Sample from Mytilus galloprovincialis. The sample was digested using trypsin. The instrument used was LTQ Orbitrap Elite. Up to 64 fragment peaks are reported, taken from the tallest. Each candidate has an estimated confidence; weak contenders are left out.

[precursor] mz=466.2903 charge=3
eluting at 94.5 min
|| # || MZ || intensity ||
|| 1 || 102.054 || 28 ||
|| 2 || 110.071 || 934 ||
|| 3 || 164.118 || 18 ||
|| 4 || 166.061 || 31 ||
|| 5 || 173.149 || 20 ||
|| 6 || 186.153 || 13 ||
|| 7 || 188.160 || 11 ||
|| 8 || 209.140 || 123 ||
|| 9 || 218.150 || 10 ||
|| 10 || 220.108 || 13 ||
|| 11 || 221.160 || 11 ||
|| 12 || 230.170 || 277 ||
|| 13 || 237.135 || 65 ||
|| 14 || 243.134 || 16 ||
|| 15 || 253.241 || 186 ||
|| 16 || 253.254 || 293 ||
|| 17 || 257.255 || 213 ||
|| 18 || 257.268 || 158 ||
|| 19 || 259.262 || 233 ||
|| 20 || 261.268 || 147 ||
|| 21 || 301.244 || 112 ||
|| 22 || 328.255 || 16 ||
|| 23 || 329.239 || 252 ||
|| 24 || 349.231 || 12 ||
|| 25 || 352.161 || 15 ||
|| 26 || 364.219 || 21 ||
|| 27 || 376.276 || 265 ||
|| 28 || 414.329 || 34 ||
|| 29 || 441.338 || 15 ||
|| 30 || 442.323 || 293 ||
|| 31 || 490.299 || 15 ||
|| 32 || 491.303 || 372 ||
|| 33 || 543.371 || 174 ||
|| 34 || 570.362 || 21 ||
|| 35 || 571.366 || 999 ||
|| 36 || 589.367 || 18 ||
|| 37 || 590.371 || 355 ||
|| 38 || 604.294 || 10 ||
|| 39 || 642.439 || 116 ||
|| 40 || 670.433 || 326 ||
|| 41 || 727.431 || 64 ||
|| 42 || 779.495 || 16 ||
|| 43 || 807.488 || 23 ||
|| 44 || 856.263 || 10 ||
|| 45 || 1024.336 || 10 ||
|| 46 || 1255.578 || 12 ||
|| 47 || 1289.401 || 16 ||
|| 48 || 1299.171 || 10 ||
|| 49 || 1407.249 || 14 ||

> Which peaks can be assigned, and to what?
376.276,y_1+
491.303,y_2+
590.371,y_3+
727.431,y_4+
364.219,y_4++
329.239,b_1+
442.323,b_2+
571.366,b_3+
670.433,b_4+
807.488,b_5+
301.244,a_1+
414.329,a_2+
543.371,a_3+
642.439,a_4+
779.495,a_5+
209.140,int(VH-CO)
237.135,int(VH)
243.134,int(LE)
352.161,int(HVD)
102.054,imm E
110.071,imm H
230.170,whole tag

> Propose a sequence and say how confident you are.
[+229.1629]-VLEVHVDK[+229.1629]
Confidence: near certain